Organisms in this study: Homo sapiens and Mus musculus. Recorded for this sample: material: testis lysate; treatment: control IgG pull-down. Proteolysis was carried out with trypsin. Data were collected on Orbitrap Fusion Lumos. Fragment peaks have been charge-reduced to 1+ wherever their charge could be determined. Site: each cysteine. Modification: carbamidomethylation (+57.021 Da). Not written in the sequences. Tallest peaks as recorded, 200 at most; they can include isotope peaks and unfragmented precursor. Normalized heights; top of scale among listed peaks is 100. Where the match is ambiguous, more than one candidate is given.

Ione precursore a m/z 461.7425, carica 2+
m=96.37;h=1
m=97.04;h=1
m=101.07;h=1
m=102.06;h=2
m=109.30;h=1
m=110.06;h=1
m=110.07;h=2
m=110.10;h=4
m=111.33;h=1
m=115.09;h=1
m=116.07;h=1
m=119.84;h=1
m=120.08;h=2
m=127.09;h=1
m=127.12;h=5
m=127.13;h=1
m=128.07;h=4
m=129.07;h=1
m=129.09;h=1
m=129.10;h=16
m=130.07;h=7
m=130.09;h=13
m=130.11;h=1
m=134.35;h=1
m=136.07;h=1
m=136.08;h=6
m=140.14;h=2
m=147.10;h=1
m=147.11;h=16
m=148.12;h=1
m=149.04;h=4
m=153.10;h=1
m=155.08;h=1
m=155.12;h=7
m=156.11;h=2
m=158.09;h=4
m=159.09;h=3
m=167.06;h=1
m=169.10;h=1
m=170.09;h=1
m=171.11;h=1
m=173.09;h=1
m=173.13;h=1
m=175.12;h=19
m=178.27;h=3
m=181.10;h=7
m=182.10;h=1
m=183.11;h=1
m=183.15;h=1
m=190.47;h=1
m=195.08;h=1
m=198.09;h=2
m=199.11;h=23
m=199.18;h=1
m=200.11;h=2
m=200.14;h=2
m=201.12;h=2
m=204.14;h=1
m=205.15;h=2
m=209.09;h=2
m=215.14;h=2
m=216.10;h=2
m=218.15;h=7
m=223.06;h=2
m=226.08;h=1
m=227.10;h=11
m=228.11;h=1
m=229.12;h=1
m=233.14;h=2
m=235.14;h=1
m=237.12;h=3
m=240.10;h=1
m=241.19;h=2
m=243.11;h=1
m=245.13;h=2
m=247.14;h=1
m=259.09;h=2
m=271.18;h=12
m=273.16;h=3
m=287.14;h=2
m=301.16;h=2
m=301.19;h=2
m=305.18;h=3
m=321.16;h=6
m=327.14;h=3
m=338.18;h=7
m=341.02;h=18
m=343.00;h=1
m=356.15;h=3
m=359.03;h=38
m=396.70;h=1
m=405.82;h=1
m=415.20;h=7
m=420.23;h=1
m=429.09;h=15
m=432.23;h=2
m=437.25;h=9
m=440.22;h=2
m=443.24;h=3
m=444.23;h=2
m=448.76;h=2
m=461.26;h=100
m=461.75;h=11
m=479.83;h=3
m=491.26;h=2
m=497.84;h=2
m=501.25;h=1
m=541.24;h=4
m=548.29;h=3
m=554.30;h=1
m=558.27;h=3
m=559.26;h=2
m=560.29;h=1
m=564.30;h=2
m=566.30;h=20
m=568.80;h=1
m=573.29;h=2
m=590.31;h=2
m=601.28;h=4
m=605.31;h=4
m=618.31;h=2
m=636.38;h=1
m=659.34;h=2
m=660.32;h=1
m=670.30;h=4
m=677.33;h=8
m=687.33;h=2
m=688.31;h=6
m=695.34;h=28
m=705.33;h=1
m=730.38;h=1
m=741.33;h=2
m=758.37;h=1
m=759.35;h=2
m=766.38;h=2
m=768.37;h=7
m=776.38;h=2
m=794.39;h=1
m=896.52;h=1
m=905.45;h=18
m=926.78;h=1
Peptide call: [+26.0157]-KYNWSAK (0.90)
Calculated mass: 921.4709 Da
Matched intensity: 22%
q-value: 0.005
From protein: Large ribosomal subunit protein eL37 (RPL37, P61927)
Protein positions: 46-52
Species: Homo sapiens
Residues whose order the peaks leave open: none
Peak annotations: 147.11 y1+, 218.15 y2+, 305.18 y3+, 491.26 y4+, 605.31 y5+, 768.37 y6+, 155.12 b1+, 432.23 b3+, 618.31 b4+, 776.38 b6+, 129.10 y1-H2O+, 130.09 y1-NH3+, 200.14 y2-H2O+, 201.12 y2-NH3+, 301.16 b2-NH3+, 415.20 b3-NH3+, 601.28 b4-NH3+, 687.33 b5-H2O+, 688.31 b5-NH3+, 758.37 b6-H2O+, 759.35 b6-NH3+, 127.12 a1+, 590.31 a4+, 461.75 precursor++, 136.08 Y immonium, 159.09 W immonium, 130.11 y1-H2O+ M+1, 148.12 y1+ M+1